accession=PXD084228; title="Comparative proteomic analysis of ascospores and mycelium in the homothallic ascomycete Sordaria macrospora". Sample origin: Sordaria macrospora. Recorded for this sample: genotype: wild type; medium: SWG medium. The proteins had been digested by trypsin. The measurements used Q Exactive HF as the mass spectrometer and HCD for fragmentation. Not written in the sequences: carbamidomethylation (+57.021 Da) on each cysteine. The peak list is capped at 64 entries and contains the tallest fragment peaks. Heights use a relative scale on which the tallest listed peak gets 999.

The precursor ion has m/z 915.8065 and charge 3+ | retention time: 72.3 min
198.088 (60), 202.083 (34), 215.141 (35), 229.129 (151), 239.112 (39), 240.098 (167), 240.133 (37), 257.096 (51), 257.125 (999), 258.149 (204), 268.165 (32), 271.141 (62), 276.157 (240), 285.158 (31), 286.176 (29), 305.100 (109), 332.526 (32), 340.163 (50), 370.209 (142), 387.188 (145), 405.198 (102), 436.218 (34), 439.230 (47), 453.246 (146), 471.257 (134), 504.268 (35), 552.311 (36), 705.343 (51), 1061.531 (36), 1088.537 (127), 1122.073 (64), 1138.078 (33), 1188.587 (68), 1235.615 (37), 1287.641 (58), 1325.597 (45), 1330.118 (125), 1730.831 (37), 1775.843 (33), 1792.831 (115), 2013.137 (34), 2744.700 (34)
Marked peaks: 202.083 = internal SN, 215.141 = internal LT, 229.129 = a3, 239.112 = b3-H2O, 240.098 = b3-NH3, 257.125 = b3, 258.149 = y2-H2O, 268.165 = internal ALT-H2O, 271.141 = internal VGN, 276.157 = y2, 286.176 = internal ALT, 370.209 = b4, 387.188 = y3-H2O, 405.198 = y3, 453.246 = b5-H2O, 471.257 = b5, 504.268 = y4, 552.311 = b6-H2O, 705.343 = y6, 1088.537 = y21²⁺, 1138.078 = y22²⁺, 1325.597 = y12, 1775.843 = y17-NH3
Proposed peptide: NAALTVGNVLPLASVPEGTVVSNVEEK and a calcium ion in place of two protons (+37.947 Da), position not fixed by the fragments 40%; alternatively anything else 60%
Precursor neutral mass: 2744.398 Da